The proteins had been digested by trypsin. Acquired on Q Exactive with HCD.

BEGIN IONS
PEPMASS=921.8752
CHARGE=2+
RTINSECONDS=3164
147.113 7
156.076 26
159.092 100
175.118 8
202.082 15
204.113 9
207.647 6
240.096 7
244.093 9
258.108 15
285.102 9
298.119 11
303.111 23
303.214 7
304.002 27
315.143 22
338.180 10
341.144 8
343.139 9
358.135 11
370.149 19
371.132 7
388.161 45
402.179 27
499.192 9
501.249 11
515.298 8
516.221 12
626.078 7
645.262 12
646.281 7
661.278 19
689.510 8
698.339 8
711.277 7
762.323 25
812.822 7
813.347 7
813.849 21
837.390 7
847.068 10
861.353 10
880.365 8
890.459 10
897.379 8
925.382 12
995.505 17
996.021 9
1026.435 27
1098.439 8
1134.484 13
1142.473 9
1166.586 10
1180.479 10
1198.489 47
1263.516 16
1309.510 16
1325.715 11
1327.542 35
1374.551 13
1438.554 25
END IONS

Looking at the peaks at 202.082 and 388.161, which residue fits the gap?
The gap is 186.079, which matches tryptophan (W), residue mass 186.079.

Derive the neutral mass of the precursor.
Subtract 1.00728 from the m/z and multiply the result by 2: 1841.736 Da.

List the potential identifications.
NSWQEGDTYTC(cam)VVM(ox)H
Confidence: 99%

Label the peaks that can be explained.
156.076 y1 | 303.111 y2 | 402.179 y3 | 501.249 y4 | 661.278 y5 | 762.323 y6 | 925.382 y7 | 1026.435 y8 | 1198.489 y10 | 202.082 b2 | 388.161 b3 | 516.221 b4 | 645.262 b5 | 285.102 y2-H2O | 338.180 y3-CH4SO | 1134.484 y10-CH4SO | 1180.479 y10-H2O | 1309.510 y11-H2O | 1438.554 y12-NH3 | 812.822 y13-NH3^2 | 370.149 b3-H2O | 371.132 b3-NH3 | 499.192 b4-NH3 | 240.096 int(QE-H2O) | 258.108 int(QE) | 315.143 int(WQ) | 159.092 imm W

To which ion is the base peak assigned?
The signal at m/z 159.092 corresponds to imm W, namely the immonium ion of tryptophan.

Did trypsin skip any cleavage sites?
It has none.

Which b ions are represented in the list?
b2, b3, b4 and b5.